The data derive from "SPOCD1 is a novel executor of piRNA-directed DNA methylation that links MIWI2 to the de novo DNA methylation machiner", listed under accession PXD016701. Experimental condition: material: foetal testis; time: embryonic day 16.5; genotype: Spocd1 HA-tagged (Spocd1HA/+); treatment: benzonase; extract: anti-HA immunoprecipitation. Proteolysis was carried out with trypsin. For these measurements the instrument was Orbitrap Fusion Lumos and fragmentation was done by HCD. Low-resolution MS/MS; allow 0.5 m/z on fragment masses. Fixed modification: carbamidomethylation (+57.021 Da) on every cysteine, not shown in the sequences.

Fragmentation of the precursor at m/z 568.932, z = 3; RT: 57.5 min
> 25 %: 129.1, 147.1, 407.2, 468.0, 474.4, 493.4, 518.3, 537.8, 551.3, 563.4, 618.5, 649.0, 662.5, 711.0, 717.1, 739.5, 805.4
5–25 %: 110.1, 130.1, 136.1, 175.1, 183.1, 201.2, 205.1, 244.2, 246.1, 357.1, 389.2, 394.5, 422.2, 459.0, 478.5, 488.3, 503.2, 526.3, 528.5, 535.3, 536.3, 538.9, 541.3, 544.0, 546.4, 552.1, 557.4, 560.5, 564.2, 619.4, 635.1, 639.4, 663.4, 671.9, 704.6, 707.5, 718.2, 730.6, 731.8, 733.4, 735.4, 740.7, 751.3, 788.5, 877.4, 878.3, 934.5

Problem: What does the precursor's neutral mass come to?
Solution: It is 1703.774 Da, since (m/z − 1.00728) × 3 gives that value.

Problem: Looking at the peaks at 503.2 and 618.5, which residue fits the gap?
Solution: That is a gap of 115.3, so it matches aspartate (D) (residue mass 115.0).

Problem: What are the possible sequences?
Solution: AGVGPSCDDEVDLKSR - secure

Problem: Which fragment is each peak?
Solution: {"b2+": 129.1, "y1+": 175.1, "y2-H2O+": 244.2, "y12+++": 474.4, "y13+++": 493.4, "y4+": 503.2, "prec-H2O+++": 563.4, "y5+": 618.5, "y11++": 662.5, "y12++": 711.0, "y13++": 739.5}

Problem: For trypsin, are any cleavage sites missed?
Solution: Missed after K14; count 1.

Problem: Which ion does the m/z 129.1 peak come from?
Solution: It is b2+ at m/z 129.1: the first 2 residues (AG), charge 1+.

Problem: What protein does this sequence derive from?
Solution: Alpha-ketoglutarate-dependent dioxygenase FTO (Fto, Q8BGW1), residues 178 to 193.